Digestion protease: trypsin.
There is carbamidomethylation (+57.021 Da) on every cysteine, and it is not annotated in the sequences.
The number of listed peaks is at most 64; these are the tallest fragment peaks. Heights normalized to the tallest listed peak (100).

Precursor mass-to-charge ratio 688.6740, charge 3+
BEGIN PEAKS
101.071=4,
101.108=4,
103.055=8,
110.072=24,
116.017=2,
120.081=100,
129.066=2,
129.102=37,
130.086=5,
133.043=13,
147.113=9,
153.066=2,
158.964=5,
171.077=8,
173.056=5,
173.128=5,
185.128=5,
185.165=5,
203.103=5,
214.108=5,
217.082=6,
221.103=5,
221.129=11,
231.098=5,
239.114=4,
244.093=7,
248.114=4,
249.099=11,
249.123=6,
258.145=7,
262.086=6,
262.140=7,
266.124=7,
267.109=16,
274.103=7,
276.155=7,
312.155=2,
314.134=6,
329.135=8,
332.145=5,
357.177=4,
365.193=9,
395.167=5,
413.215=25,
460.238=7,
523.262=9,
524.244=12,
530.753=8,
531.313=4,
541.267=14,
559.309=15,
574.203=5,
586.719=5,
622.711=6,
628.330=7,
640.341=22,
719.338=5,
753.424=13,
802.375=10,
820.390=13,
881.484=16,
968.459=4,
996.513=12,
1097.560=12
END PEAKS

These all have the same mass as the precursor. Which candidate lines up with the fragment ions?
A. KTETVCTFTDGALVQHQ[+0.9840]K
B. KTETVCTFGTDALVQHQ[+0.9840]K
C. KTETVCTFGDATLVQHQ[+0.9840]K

A, i.e. KTETVCTFTDGALVQHQ[+0.9840]K. Per candidate, the matched b and y ions number 14 for A, 12 for B and 12 for C.

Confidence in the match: near certain, 99%
Fragment matches: 147.113 y1 | 276.155 y2 | 413.215 y3 | 541.267 y4 | 640.341 y5 | 753.424 y6 | 881.484 y8 | 996.513 y9 | 1097.560 y10 | 968.459 y17++ | 460.238 b4 | 559.309 b5 | 719.338 b6 | 820.390 b7 | 129.102 y1-H2O | 130.086 y1-NH3 | 258.145 y2-H2O | 523.262 y4-H2O | 524.244 y4-NH3 | 802.375 b7-H2O | 101.108 a1 | 531.313 a5 | 129.066 internal-GA | 173.056 internal-DG | 185.128 internal-AL | 203.103 internal-TE-CO | 217.082 internal-TD | 221.129 internal-TF-CO | 231.098 internal-TE | 239.114 internal-HQ[+0.9840]-CO | 244.093 internal-DGA | 249.123 internal-TF | 262.086 internal-CT | 266.124 internal-QH | 267.109 internal-HQ[+0.9840] | 274.103 internal-TDG | 314.134 internal-TET-H2O | 332.145 internal-TET | 357.177 internal-DGAL | 365.193 internal-VQH | 395.167 internal-QHQ[+0.9840] | 101.071 Imm-Q | 110.072 Imm-H | 120.081 Imm-F | 133.043 Imm-C(cam)